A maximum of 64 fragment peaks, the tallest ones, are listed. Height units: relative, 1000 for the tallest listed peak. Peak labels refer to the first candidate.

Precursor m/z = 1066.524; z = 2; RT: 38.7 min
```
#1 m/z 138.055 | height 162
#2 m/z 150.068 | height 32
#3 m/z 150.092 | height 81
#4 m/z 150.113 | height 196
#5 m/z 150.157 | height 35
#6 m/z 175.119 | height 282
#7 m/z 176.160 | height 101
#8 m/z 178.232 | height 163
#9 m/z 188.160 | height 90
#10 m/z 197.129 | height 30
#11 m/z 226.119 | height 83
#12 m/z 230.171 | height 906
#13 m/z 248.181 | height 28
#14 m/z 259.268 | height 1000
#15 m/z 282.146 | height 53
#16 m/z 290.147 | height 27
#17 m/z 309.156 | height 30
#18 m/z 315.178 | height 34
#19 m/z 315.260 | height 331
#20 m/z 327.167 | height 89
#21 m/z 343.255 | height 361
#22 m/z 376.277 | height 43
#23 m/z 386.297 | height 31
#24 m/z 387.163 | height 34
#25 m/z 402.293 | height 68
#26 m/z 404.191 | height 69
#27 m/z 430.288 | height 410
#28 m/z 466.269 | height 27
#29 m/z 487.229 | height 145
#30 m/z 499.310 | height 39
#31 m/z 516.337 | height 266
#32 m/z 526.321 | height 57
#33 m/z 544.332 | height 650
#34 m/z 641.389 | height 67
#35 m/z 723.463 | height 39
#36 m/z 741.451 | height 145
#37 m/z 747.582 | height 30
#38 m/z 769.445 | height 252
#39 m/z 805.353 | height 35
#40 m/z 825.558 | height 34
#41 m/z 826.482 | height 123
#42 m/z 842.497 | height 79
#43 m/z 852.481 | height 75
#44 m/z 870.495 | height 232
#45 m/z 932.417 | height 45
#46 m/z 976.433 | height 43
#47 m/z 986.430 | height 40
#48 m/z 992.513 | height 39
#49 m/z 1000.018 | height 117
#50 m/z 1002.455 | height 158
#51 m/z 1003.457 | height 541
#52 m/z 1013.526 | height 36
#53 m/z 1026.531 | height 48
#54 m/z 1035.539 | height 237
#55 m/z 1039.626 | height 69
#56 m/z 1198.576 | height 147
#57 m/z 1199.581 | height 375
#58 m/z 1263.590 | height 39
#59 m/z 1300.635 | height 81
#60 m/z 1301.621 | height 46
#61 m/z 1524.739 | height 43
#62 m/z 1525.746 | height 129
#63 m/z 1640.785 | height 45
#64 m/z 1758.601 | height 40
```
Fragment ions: 175.119 = y1+ +R | 290.147 = y2+ +D | 404.191 = y3+ +N | 343.255 = b1+ +(+229.16)-I | 430.288 = b2+ +S | 544.332 = b3+ +N | 641.389 = b4+ +P | 769.445 = b5+ +Q | 870.495 = b6+ +T | 387.163 = y3-NH3+ | 487.229 = y4-CH4SO+ | 1002.455 = y9-CH4SO+ | 1198.576 = y11-CH4SO+ | 1524.739 = y14-CH4SO+ | 526.321 = b3-H2O+ | 852.481 = b6-H2O+ | 315.260 = a1+ | 402.293 = a2+ | 516.337 = a3+ | 741.451 = a5+ | 842.497 = a6+ | 309.156 = int. PQT-H2O | 327.167 = int. PQT | 230.171 = tag ion
Best hit: (+229.16)-ISNPQTPVPTTSEM(+15.99)NDR
Assignment confidence: high, 99%
Not ruled out: none found
PTMs: a TMT 6/10/11-plex tag on the N-terminus and oxidation on M14
Theoretical neutral mass: 2131.0418 Da
Cleavages seen: 9 of 16
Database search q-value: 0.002
Source protein: Uncharacterized protein YusN (yusN, O32180)
Position in protein: 8-24
Stretches of unproven order: P7-M14

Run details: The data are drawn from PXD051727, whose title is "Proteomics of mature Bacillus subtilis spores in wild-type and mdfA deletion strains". The sample analysed here came from Bacillus subtilis PY79. Experimental condition: strain: PY79; material: mature spores; extract: high pH reversed-phase peptide fraction; fraction: 3. Digestion protease: trypsin. Data were collected on Orbitrap Fusion.